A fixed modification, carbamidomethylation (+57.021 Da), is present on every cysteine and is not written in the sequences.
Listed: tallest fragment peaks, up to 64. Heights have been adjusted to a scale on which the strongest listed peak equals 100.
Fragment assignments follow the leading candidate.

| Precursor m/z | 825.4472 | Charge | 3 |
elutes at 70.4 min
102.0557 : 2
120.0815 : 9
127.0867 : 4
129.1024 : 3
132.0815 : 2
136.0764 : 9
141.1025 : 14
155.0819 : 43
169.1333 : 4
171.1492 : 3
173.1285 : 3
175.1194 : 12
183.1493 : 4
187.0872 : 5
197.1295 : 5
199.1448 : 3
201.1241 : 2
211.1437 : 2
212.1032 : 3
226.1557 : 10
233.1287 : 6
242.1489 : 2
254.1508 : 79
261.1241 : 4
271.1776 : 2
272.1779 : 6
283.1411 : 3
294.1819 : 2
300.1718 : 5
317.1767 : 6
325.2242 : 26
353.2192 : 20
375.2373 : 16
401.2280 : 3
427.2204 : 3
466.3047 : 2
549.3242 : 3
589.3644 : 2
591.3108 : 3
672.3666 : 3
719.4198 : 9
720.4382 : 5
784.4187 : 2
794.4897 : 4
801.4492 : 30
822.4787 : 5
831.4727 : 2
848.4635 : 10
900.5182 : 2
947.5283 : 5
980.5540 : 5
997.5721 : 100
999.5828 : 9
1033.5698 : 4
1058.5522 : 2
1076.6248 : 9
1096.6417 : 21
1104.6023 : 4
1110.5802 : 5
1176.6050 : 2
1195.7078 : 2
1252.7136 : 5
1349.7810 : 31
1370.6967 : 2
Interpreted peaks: 175.1194 y1, 848.4635 y7, 120.0815 imm. F, 136.0764 imm. Y, 719.4198 y6, 1110.5802 y9, 947.5283 y8, 822.4787 b7, 1104.6023 b10, 1033.5698 b9, 794.4897 a7, 549.3242 y4, 1370.6967 y11, 271.1776 y2-NH3, 102.0557 imm. E, 242.1489 b2
Best match: IQDVRPIPNAPYYVEGIFNLR (prob. 90%)
Formula: C115H176N30O31 | Calculated mass: 2473.3118 Da | Mass error: +3.2 ppm | Matched intensity: 14% | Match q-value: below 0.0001 | Protein: Chemotaxis protein CheW (cheW, A0A0B7GQA5) | Residues: 33-53 | Stretches of unproven order: I1-Q2, D3-I7, P8-N9, P11-Y12, G16-I17, F18-L20

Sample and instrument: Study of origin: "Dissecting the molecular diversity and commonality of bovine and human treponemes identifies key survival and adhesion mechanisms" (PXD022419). Experimental condition: material: cell pellet. Protein cleavage by trypsin. Instrument: Q Exactive.